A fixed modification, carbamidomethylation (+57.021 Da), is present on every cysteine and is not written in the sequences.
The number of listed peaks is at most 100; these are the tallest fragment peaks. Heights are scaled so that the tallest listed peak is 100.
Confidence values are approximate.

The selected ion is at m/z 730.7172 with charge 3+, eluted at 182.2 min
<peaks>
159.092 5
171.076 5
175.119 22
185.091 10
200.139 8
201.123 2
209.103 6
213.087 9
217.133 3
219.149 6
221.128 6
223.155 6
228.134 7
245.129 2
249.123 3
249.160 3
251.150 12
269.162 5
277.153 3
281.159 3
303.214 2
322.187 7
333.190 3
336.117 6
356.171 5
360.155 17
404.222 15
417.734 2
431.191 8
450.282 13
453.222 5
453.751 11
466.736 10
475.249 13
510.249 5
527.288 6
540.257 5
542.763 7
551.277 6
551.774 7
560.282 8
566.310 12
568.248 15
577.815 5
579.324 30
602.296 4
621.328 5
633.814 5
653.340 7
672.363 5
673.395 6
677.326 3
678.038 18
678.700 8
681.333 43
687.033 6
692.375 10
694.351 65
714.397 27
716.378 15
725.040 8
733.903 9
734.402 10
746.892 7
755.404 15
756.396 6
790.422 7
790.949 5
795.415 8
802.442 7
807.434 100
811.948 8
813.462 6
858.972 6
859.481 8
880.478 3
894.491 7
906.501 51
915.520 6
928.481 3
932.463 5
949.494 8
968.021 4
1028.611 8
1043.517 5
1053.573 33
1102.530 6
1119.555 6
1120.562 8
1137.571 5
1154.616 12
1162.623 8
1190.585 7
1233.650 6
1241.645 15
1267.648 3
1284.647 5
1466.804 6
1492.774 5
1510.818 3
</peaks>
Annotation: y6 807.43, y5 694.35, y7 906.50, b6 681.33, y8 1053.57, y4 579.32, y1 175.12, b3 360.16, y6^2 404.22, b5 568.25, y12^2 755.40, y10 1241.65, b8^2 475.25, y3 450.28, int. PFAHL 566.31, int. HL 251.15, y9 1154.62, y7^2 453.75, y17^3 692.38, a2 185.09, b8-NH3^2 466.74, b2 213.09, b10-H2O iso1 1120.56, b8 949.49, prec-NH3^3 725.04, b10-H2O^2 560.28, b4 431.19, y13^2 811.95, int. AHL 322.19, y12-NH3^2 746.89, a6 653.34, b10-H2O 1119.56, int. AH 209.10, int. TF-CO 221.13, y8^2 527.29, int. HL-CO 223.16, b10 1137.57, b11-H2O^2 633.81, b8-NH3 932.46, y10^2 621.33, int. FAH 356.17, y12-NH3 1492.77, int. PK(+43.01) 269.16, b11 1284.65, int. PFAH 453.22, a5 540.26, y9^2 577.82, b9-NH3^2 510.25, int. TF 249.12, y4-H2O^2 281.16, y5-NH3 677.33, y3-NH3^2 217.13, y14^2 880.48, y2 303.21, int. PF 245.13
Possible sequences:
1) DPFAHLPK(+43.01)STFVLDEFKR: 0.98
Calculated mass: 2189.1269 Da | Precursor mass error: +1.3 ppm | Share of listed intensity explained: 70% | Species: Homo sapiens | Stretches of unproven order: P7-K8

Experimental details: Species sampled: Homo sapiens. Sample details: strain: LoVo. Digest: trypsin. Acquired with HCD fragmentation.